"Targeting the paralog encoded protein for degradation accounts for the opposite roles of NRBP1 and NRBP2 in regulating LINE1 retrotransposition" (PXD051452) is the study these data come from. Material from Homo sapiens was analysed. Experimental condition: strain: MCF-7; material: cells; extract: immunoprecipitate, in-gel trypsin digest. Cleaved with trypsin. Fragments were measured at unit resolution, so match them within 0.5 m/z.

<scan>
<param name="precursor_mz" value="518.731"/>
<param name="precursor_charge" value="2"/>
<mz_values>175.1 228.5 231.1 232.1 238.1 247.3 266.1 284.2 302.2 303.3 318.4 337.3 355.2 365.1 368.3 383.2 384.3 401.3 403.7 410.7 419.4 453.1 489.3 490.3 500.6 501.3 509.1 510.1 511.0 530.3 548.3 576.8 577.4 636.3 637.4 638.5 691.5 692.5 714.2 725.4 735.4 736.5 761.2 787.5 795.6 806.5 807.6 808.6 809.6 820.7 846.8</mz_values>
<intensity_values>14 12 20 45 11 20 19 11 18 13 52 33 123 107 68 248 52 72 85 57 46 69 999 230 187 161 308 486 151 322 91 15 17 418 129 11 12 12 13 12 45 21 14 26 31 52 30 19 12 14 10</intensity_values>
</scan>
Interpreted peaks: 175.1 y1+ +R, 232.1 y2+ +G, 489.3 y4+ +PC(+57.02), 636.3 y5+ +M(+15.99), 735.4 y6+ +V, 368.3 y6++, 806.5 y7+ +A, 403.7 y7++, 231.1 b2+ +ET, 401.3 b4+ +AV, 548.3 b5+ +M(+15.99), 383.2 b4-H2O+, 530.3 b5-H2O+, 510.1 prec-H2O++, 384.3 b4-H2O+ M+1, 490.3 y4+ M+1, 637.4 y5+ M+1, 736.5 y6+ M+1, 807.6 y7+ M+1
Rank 1: ETAVM(+15.99)PC(+57.02)GR (high)
Modifications: oxidation on M5 and carbamidomethylation on C7; Matched intensity: 68%; Cleavages seen: 6 of 8; Organism: Homo sapiens